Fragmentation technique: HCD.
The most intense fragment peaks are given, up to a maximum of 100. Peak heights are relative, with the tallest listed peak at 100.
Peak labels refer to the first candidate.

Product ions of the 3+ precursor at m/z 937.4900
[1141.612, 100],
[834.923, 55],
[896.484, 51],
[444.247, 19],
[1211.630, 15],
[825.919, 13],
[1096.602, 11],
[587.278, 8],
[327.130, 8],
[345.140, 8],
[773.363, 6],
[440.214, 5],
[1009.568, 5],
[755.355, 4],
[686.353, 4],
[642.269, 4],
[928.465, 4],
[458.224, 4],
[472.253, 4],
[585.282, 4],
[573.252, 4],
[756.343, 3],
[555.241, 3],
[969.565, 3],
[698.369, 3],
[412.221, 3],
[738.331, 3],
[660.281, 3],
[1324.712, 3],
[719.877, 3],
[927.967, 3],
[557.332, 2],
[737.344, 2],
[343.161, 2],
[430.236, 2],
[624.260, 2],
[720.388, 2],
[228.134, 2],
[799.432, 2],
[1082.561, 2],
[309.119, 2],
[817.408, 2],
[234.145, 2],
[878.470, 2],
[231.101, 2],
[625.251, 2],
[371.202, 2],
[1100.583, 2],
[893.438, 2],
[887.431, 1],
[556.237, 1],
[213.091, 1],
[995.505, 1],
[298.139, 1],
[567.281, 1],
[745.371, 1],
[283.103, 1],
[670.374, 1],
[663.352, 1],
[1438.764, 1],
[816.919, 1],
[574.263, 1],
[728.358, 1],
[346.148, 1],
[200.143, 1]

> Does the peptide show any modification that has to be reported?
Nope.

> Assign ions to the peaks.
  234.145 y(2)
  371.202 y(3)
  587.278 y(5)
  686.353 y(6)
  799.432 y(7)
  896.484 y(8)
  1009.568 y(9)
  1096.602 y(10)
  1211.630 y(11)
  1324.712 y(12)
  1438.764 y(13)
  719.877 y(13)++
  834.923 y(15)++
  472.253 b(4)
  878.470 y(8)-H2O
  825.919 y(15)-H2O++
  228.134 internal LN
  327.130 internal ETN-H2O
  343.161 internal NLD
  345.140 internal ETN
  458.224 internal ETNL

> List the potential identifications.
1. LPNFSSLNLRETNLDSLPLVDTHSK	strong

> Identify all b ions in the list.
b4.

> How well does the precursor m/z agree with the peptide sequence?
Theoretical m/z = 937.4943, thus error = -4.6 ppm.

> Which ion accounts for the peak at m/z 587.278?
m/z 587.278 is assigned as y(5), that is, the last 5 residues (DTHSK), charge 1+.

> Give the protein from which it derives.
Vimentin (VIM, P08670), residues 415 to 439.